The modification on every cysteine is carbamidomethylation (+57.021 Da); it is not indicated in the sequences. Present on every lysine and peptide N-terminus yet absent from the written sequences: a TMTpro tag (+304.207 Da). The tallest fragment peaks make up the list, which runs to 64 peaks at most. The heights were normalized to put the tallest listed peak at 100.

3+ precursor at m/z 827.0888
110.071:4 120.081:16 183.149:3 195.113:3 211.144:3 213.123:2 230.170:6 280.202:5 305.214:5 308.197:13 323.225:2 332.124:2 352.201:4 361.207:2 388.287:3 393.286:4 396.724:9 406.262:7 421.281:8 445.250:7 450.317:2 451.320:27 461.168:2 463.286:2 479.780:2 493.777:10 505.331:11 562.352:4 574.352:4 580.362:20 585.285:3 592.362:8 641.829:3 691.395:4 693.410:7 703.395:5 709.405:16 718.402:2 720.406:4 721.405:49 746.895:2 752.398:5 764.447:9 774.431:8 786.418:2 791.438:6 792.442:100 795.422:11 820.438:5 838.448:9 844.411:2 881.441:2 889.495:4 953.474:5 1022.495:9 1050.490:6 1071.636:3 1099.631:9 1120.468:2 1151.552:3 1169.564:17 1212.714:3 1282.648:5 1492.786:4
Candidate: TVSEAPPLLFS[Phospho]DEEEK, high
Formula: C95[13C]14H174N19[15N]4O39P
Monoisotopic mass: 2478.2428 Da
Precursor error: +0.7 ppm
Explained intensity: 81%
Bonds covered: 14 of 15
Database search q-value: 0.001
Neutral mass: 2478.245 Da
Stretches of unproven order: P7-L8
Peak labels:
110.071 4 ?
120.081 16 immonium F
183.149 3 int(PL-CO)
195.113 3 int(PP)
211.144 3 int(PL)
213.123 2 ?
230.170 6 ?
280.202 5 ?
305.214 5 intact tag
308.197 13 int(PPL)
323.225 2 ?
332.124 2 ?
352.201 4 ?
361.207 2 ?
388.287 3 ?
393.286 4 ?
396.724 9 ?
406.262 7 b1
421.281 8 int(PPLL)
445.250 7 ?
450.317 2 ?
451.320 27 y1
461.168 2 ?
463.286 2 ?
479.780 2 ?
493.777 10 ?
505.331 11 b2
562.352 4 y2-H2O
574.352 4 b3-H2O
580.362 20 y2
585.285 3 y7-H3PO4++
592.362 8 b3
641.829 3 y8-H3PO4++
691.395 4 y3-H2O
693.410 7 a4
703.395 5 b4-H2O
709.405 16 y3
718.402 2 ?
720.406 4 ?
721.405 49 b4
746.895 2 y10-H3PO4++
752.398 5 ?
764.447 9 a5
774.431 8 b5-H2O
786.418 2 ?
791.438 6 ?
792.442 100 b5
795.422 11 y11-H3PO4++
820.438 5 y4-H2O
838.448 9 y4
844.411 2 y11++
881.441 2 ?
889.495 4 b6
953.474 5 y5
1022.495 9 y6-H3PO4
1050.490 6 ?
1071.636 3 a8
1099.631 9 b8
1120.468 2 y6
1151.552 3 ?
1169.564 17 y7-H3PO4
1212.714 3 b9
1282.648 5 y8-H3PO4
1492.786 4 y10-H3PO4

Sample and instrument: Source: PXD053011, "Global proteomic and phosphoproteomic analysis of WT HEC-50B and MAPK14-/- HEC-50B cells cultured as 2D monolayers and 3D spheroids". Material from Homo sapiens was analysed. Recorded for this sample: strain: HEC-50B; material: cells; time: 12 days culture; extract: phosphopeptides (Fe-NTA enrichment); mixed conditions: wild type and MAPK14 knockout, 2D monolayer and 3D spheroid; fraction: 4. The digestion used trypsin. The peptide ions were fragmented by HCD; the mass spectrometer was Orbitrap Exploris 480.